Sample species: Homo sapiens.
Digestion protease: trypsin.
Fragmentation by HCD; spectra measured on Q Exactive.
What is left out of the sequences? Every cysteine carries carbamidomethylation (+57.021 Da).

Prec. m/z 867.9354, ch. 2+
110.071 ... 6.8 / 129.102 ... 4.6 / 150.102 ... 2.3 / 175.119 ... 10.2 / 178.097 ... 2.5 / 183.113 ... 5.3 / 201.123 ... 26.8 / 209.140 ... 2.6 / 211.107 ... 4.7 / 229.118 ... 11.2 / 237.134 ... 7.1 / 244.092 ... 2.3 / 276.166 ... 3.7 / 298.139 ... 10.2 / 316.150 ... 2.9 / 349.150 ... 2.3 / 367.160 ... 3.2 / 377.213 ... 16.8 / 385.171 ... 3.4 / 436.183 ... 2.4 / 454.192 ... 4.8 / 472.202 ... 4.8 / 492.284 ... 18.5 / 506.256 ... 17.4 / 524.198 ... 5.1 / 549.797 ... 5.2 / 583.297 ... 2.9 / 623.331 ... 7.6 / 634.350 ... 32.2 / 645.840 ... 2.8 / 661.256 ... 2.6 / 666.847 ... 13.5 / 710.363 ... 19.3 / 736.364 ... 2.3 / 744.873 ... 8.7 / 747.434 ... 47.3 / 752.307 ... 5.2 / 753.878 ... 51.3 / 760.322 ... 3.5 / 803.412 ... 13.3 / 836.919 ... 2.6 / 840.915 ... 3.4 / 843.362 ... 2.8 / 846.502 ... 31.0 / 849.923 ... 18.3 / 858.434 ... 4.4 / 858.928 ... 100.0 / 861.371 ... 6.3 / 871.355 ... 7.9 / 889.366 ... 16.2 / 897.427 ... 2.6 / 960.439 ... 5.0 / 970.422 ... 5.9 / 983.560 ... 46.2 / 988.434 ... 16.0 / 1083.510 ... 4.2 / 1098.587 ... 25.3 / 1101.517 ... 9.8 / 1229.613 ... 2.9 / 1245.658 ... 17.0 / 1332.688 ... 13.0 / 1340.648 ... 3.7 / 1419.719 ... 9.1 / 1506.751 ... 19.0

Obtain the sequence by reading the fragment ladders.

Converting the precursor at m/z 867.9354 (2+) to neutral mass gives 1733.856 Da.

y series, read from the C-terminus, starting from water plus a proton (19.018):
y1 175.119: +156.101 = R
y2 276.166: +101.047 = T
y3 377.213: +101.047 = T
y4 506.256: +129.043 = E
y5 634.350: +128.094 = K
y6 747.434: +113.084 = L/I
y7 846.502: +99.068 = V
y8 983.560: +137.058 = H
y9 1098.587: +115.027 = D
y10 1245.658: +147.071 = F
y11 1332.688: +87.030 = S
y12 1419.719: +87.031 = S
y13 1506.751: +87.032 = S
What is left from the last y ion to MH+: 228.11 = possibly D + L/I, or E + V, or M + P

Starting from a proton (1.007), the b series reads from the N-terminus:
b2 229.118: +228.111 = possibly D + L/I, or E + V, or M + P
b3 316.150: +87.032 = S
b ion 752.307: +436.157 = an unassigned stretch
b ion 889.366: +137.059 = H
b ion 988.434: +99.068 = V
b ion 1101.517: +113.083 = L/I
b ion 1229.613: +128.096 = K

Result: (228.111 Da)SSSFDHVLKETTR, incomplete where a mass is shown. L is written for L/I.

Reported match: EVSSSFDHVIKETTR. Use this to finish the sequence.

The gap of 228.111 is EV, calculated 228.111.
The peptide's calculated mass is 1733.858 Da.

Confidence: 99%
Identified fragments: 175.119 -> y1; 276.166 -> y2; 377.213 -> y3; 506.256 -> y4; 634.350 -> y5; 747.434 -> y6; 846.502 -> y7; 983.560 -> y8; 492.284 -> y8++; 1098.587 -> y9; 549.797 -> y9++; 1245.658 -> y10; 623.331 -> y10++; 1332.688 -> y11; 666.847 -> y11++; 1419.719 -> y12; 710.363 -> y12++; 1506.751 -> y13; 753.878 -> y13++; 803.412 -> y14++; 229.118 -> b2; 316.150 -> b3; 752.307 -> b7; 889.366 -> b8; 988.434 -> b9; 1101.517 -> b10; 1229.613 -> b11; 744.873 -> y13-H2O++; 211.107 -> b2-H2O; 298.139 -> b3-H2O; 385.171 -> b4-H2O; 472.202 -> b5-H2O; 871.355 -> b8-H2O; 436.183 -> b8-H2O++; 970.422 -> b9-H2O; 1083.510 -> b10-H2O; 1340.648 -> b12-H2O; 201.123 -> a2; 861.371 -> a8; 960.439 -> a9; 858.928 -> p-H2O++; 209.140 -> HV-CO internal; 237.134 -> HV internal; 110.071 -> imm H